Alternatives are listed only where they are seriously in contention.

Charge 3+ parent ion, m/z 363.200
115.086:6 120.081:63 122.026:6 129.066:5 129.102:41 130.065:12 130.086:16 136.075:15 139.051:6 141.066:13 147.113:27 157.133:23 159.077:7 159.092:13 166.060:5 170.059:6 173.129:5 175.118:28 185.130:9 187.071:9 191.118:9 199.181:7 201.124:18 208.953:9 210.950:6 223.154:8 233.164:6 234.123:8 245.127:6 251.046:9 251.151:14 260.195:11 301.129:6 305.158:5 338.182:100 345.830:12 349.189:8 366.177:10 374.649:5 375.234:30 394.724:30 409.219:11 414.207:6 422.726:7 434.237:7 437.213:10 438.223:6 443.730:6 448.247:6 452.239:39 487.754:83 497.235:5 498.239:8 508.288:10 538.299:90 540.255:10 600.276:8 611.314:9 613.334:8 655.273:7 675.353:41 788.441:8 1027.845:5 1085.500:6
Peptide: LADLHYLSR
Confidence: 99%
Close rivals: -
PTMs: none
Molecular formula: C49H78N14O14
Theoretical neutral mass: 1086.5822 Da
Backbone bonds with an ion: 7 of 8
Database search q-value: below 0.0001
Source protein: Receptor-interacting serine/threonine-protein kinase 2 (Ripk2, A0A061IJA8)
Location: 18-26
Species: Cricetulus griseus
Neutral mass: 1086.578 Da
Residues whose order the peaks leave open: L7-S8
Fragment annotation: {"338.18": "y5(2+)", "538.30": "y4", "487.75": "y8(2+)", "675.35": "y5", "452.24": "y7(2+)", "394.72": "y6(2+)", "375.23": "y3", "175.12": "y1", "157.13": "a2", "201.12": "int(LS)", "136.08": "immonium Y", "251.15": "int(LH)", "366.18": "int(DLH)", "437.21": "int(ADLH)", "185.13": "b2", "187.07": "int(AD)", "788.44": "y6", "223.15": "int(LH-CO)", "159.08": "int(AD-CO)", "301.13": "int(HY)", "443.73": "y7-NH3(2+)", "245.13": "y2-NH3", "173.13": "int(LS-CO)"}

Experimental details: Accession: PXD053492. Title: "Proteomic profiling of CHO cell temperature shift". The sample was sourced from Cricetulus griseus. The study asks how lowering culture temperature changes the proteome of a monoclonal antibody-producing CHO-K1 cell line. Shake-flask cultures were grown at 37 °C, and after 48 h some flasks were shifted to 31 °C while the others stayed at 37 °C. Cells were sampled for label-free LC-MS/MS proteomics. Experimental condition: strain: CHO-K1 (monoclonal antibody producing); material: cells; medium: SFM-II; treatment: 37 °C (no shift). Peptides were generated by digestion with trypsin. Setup: Orbitrap Eclipse, HCD.